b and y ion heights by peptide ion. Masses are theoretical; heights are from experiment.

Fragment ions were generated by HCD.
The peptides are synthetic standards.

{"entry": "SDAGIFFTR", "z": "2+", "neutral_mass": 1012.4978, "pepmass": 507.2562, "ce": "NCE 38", "peakList": [[175.119, 17, "y1"], [203.066, 53, "b2"], [274.103, 10, "b3"], [276.167, 8, "y2"], [331.125, 16, "b4"], [423.235, 23, "y3"], [444.209, 1, "b5"], [570.303, 100, "y4"], [683.388, 20, "y5"], [740.409, 61, "y6"], [811.446, 48, "y7"], [926.473, 4, "y8"]]}

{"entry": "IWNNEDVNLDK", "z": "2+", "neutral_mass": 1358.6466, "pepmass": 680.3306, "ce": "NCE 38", "peakList": [[147.113, 39, "y1"], [262.140, 80, "y2"], [300.171, 39, "b2"], [375.224, 37, "y3"], [414.214, 5, "b3"], [489.267, 100, "y4"], [588.335, 50, "y5"], [657.299, 3, "b5"], [703.362, 35, "y6"], [832.405, 21, "y7"], [946.448, 28, "y8"], [1060.491, 50, "y9"], [1246.570, 6, "y10"]]}

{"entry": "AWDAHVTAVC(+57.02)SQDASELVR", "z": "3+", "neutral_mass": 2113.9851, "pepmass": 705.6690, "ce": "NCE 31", "peakList": [[175.119, 32, "y1"], [258.124, 7, "b2"], [274.187, 11, "y2"], [373.151, 4, "b3"], [387.271, 17, "y3"], [391.185, 3, "b7²⁺"], [426.704, 6, "b8²⁺"], [444.188, 2, "b4"], [476.238, 5, "b9²⁺"], [502.754, 2, "y9²⁺"], [516.314, 17, "y4"], [556.253, 5, "b10²⁺"], [581.247, 16, "b5"], [582.769, 3, "y10²⁺"], [603.346, 54, "y5"], [674.383, 69, "y6"], [680.315, 31, "b6"], [781.363, 18, "b7"], [789.410, 100, "y7"], [836.410, 4, "y15²⁺"], [852.400, 60, "b8"], [917.469, 33, "y8"], [929.442, 2, "y17²⁺"], [951.468, 65, "b9"], [1004.501, 54, "y9"], [1111.499, 9, "b10"], [1164.531, 19, "y10"], [1198.531, 7, "b11"]]}

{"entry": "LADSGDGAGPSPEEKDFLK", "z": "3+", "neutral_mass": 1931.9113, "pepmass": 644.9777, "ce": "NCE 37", "peakList": [[147.113, 62, "y1"], [185.128, 82, "b2"], [204.136, 5, "y3²⁺"], [260.197, 26, "y2"], [300.155, 39, "b3"], [387.187, 6, "b4"], [407.265, 27, "y3"], [503.266, 43, "y8²⁺"], [522.292, 21, "y4"], [546.782, 14, "y9²⁺"], [595.309, 16, "y10²⁺"], [623.819, 40, "y11²⁺"], [650.387, 28, "y5"], [659.338, 11, "y12²⁺"], [687.849, 38, "y13²⁺"], [706.320, 4, "b15²⁺"], [744.316, 5, "b9"], [745.362, 12, "y14²⁺"], [773.873, 18, "y15²⁺"], [779.430, 26, "y6"], [817.389, 5, "y16²⁺"], [841.369, 4, "b10"], [874.902, 6, "y17²⁺"], [908.472, 15, "y7"], [910.421, 8, "y18²⁺"], [1005.525, 100, "y8"], [1092.557, 26, "y9"], [1189.610, 41, "y10"], [1246.631, 41, "y11"], [1317.668, 7, "y12"], [1374.690, 4, "y13"]]}

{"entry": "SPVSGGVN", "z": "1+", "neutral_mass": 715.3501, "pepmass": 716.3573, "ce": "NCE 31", "peakList": [[133.061, 30, "y1"], [185.092, 61, "b2"], [232.129, 23, "y2"], [284.160, 100, "b3"], [371.193, 49, "b4"], [433.204, 45, "y5"], [485.235, 90, "b6"], [584.304, 71, "b7"]]}

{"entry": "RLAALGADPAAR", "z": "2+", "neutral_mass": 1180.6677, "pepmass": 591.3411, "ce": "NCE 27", "peakList": [[175.119, 5, "y1"], [414.246, 100, "y4"], [768.436, 79, "b8"], [1007.563, 2, "b11"], [1025.574, 1, "y11"]]}

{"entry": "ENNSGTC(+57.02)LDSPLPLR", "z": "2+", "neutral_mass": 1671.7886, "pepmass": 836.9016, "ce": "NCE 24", "peakList": [[175.119, 14, "y1"], [244.093, 11, "b2"], [288.203, 3, "y2"], [358.136, 8, "b3"], [385.256, 100, "y3"], [445.168, 8, "b4"], [595.393, 38, "y5"], [603.237, 4, "b6"], [658.337, 7, "y12²⁺"], [682.425, 54, "y6"], [715.359, 15, "y13²⁺"], [772.380, 5, "y14²⁺"], [797.452, 46, "y7"], [910.536, 35, "y8"], [991.379, 6, "b9"], [1070.566, 60, "y9"], [1171.614, 24, "y10"], [1228.635, 44, "y11"], [1288.547, 10, "b12"], [1315.667, 24, "y12"], [1429.710, 10, "y13"]]}

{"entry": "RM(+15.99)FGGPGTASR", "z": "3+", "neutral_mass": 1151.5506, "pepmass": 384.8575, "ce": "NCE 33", "peakList": [[175.119, 42, "y1"], [226.110, 4, "b3²⁺"], [262.151, 16, "y2"], [294.659, 13, "y6²⁺"], [304.144, 24, "b2"], [333.188, 28, "y3"], [434.236, 35, "y4"], [451.212, 16, "b3"], [491.257, 100, "y5"], [508.234, 15, "b4"], [565.255, 90, "b5"], [588.310, 17, "y6"], [645.331, 5, "y7"]]}

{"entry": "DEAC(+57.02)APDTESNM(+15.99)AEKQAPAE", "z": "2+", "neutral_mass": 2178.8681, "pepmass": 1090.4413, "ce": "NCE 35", "peakList": [[148.060, 4, "y1"], [219.098, 16, "y2"], [245.077, 54, "b2"], [316.114, 40, "b3"], [316.150, 100, "y3"], [387.187, 19, "y4"], [476.145, 17, "b4"], [515.246, 2, "y5"], [547.182, 9, "b5"], [643.341, 15, "y6"], [772.384, 5, "y7"], [817.354, 7, "y15²⁺"], [843.421, 6, "y8"], [852.873, 2, "y16²⁺"], [860.309, 2, "b8"], [989.352, 1, "b9"], [990.456, 2, "y9"], [1104.499, 2, "y10"], [1191.531, 4, "y11"], [1320.574, 1, "y12"], [1421.621, 2, "y13"], [1633.701, 3, "y15"]]}

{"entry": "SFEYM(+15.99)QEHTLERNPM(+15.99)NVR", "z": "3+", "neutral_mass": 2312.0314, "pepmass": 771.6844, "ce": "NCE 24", "peakList": [[235.108, 71, "b2"], [364.150, 57, "b3"], [451.735, 14, "y7²⁺"], [516.256, 7, "y8²⁺"], [527.214, 7, "b4"], [572.798, 14, "y9²⁺"], [623.322, 36, "y10²⁺"], [632.318, 7, "y5"], [691.852, 50, "y11²⁺"], [756.373, 43, "y12²⁺"], [820.402, 57, "y13²⁺"], [893.920, 71, "y14²⁺"], [975.451, 100, "y15²⁺"], [1039.973, 86, "y16²⁺"], [1068.409, 7, "b8"]]}

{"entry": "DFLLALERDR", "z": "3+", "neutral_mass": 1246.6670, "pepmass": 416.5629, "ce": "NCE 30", "peakList": [[175.119, 15, "y1"], [223.627, 4, "y3²⁺"], [263.103, 14, "b2"], [290.146, 2, "y2"], [344.690, 4, "y5²⁺"], [380.209, 23, "y6²⁺"], [436.751, 71, "y7²⁺"], [493.293, 100, "y8²⁺"], [566.827, 2, "y9²⁺"], [759.411, 4, "y6"]]}

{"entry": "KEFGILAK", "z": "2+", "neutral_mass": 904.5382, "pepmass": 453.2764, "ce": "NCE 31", "peakList": [[147.113, 66, "y1"], [218.150, 66, "y2"], [258.145, 13, "b2"], [331.234, 49, "y3"], [405.213, 5, "b3"], [444.318, 5, "y4"], [462.235, 5, "b4"], [501.340, 31, "y5"], [575.319, 39, "b5"], [648.408, 92, "y6"], [688.403, 21, "b6"], [759.440, 28, "b7"], [777.451, 100, "y7"]]}